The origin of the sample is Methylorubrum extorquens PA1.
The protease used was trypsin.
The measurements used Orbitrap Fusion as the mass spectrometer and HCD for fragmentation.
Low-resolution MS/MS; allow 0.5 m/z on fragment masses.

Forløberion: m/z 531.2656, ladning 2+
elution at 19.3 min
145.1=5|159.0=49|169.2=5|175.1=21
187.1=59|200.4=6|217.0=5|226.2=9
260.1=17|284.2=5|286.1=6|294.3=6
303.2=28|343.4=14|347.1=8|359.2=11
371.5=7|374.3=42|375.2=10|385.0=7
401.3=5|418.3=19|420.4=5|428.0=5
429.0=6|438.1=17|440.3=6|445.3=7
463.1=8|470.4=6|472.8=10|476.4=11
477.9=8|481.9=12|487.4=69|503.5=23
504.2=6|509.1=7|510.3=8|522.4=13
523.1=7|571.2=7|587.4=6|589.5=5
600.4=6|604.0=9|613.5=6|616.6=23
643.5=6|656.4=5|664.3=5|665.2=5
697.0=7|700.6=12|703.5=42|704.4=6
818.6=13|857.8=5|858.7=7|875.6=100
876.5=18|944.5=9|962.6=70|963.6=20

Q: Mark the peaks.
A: 175.1 y1 | 303.2 y2 | 374.3 y3 | 487.4 y4 | 616.6 y5 | 703.5 y6 | 818.6 y7 | 875.6 y8 | 962.6 y9 | 481.9 y9 2+ | 187.1 b2 | 359.2 b4 | 470.4 y4-NH3 | 343.4 y6-H2O 2+ | 858.7 y8-NH3 | 944.5 y9-H2O | 169.2 b2-H2O | 226.2 b3-H2O | 159.0 a2 | 418.3 a5 | 522.4 precursor-H2O 2+ | 375.2 y3 iso1 | 704.4 y6 iso1 | 876.5 y8 iso1 | 963.6 y9 iso1

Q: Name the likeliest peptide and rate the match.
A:
1. VSGDSELAQR	0.99

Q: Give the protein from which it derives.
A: Phosphoenolpyruvate carboxylase (ppc, A0A1S1P929), residues 853 to 862.

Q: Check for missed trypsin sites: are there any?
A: Zero missed sites.

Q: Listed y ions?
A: y1, y2, y3, y4, y5, y6, y7, y8 and y9.

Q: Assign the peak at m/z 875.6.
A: Assignment for m/z 875.6: y8, i.e. the last 8 residues (GDSELAQR), charge 1+.